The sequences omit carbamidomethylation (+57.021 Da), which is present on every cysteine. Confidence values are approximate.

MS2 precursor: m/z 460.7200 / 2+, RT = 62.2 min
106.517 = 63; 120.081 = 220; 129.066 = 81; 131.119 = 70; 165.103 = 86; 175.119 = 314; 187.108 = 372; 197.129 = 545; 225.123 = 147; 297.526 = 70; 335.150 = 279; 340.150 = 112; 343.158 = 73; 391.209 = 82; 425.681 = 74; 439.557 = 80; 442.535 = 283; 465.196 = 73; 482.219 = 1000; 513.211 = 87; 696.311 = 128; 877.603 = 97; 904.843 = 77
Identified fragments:
m/z 175.119: y1 +R
m/z 335.150: y2 +C
m/z 482.219: y3 +F
m/z 696.311: y5 +DV
m/z 225.123: b2 +[Gln->pyro-Glu]-QI
m/z 340.150: b3 +D
m/z 465.196: y3-NH3
m/z 197.129: a2
m/z 120.081: Imm-F
First choice: [Gln->pyro-Glu]-QIDVFCR
Match confidence: very high
Modifications: cyclisation to pyroglutamate on the N-terminus | Theoretical neutral mass: 919.4222 Da | Precursor mass error: +3.5 ppm | Cleavages seen: 5 of 6 | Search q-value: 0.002 | From protein: Uncharacterized protein (HMPREF9195_00511, A0AA87TFP7) | Residues: 123-129

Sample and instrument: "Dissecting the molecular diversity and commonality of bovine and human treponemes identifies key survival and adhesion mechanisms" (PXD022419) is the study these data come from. The sample: material: cell pellet. enzyme=trypsin. Spectra were acquired on Q Exactive.